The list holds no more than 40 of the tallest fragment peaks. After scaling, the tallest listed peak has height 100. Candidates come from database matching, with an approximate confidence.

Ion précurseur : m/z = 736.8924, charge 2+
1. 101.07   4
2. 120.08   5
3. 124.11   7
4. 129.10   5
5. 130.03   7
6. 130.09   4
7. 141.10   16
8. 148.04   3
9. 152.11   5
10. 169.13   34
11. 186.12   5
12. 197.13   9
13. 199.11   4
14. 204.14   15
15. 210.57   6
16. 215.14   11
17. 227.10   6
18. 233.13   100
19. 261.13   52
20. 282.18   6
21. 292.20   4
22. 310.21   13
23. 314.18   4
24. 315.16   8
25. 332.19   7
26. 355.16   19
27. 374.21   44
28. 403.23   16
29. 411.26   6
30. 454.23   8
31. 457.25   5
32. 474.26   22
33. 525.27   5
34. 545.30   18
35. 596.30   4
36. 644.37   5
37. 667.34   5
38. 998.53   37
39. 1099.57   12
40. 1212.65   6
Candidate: unassigned

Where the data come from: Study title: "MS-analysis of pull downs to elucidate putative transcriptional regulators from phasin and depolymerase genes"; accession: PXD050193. The specimen is from Cupriavidus necator H16. Proteins were cut into peptides with trypsin. The mass spectrometer was Q Exactive HF. Multiply charged fragments may be listed at their singly charged m/z, since the data were charge-deconvoluted.